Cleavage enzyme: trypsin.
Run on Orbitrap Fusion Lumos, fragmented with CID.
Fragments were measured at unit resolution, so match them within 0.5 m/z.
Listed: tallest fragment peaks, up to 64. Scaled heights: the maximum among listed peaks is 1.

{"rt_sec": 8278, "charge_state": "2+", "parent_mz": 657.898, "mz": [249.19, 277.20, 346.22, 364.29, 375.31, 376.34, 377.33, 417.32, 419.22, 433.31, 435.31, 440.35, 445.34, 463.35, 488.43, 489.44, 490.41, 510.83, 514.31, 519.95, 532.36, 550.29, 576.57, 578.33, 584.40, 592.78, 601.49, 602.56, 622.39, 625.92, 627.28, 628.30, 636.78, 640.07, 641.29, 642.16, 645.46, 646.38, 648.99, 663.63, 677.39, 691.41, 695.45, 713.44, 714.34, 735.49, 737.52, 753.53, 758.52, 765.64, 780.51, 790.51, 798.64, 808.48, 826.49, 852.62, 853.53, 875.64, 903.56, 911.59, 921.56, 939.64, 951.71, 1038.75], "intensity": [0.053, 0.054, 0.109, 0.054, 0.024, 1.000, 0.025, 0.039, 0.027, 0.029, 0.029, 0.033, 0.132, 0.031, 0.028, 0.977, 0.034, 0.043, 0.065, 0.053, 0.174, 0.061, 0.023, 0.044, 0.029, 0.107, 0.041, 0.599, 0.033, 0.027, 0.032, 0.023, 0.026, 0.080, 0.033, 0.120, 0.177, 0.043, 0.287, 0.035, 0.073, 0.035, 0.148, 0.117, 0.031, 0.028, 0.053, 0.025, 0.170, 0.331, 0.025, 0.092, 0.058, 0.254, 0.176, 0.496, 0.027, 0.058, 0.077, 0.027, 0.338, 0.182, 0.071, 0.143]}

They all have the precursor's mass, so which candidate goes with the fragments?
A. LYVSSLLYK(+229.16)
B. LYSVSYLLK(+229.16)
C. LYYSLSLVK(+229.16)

Option B.

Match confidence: near certain, 99%
Explained peaks:
ion	m/z
a2	249.19
b2	277.20
b3-18	346.22
b3	364.29
y1	376.34
y1 isotope	377.33
a4	435.31
b4-18	445.34
b4	463.35
y2	489.44
y2 isotope	490.41
y7(2+)	519.95
b5-18	532.36
b5	550.29
y8(2+)	601.49
y3	602.56
precursor-18(2+)	648.99
b6-18	695.45
b6	713.44
b6 isotope	714.34
y4	765.64
b7-18	808.48
b7	826.49
y5	852.62
y5 isotope	853.53
a8	911.59
b8-18	921.56
b8	939.64
y6	951.71
y7	1038.75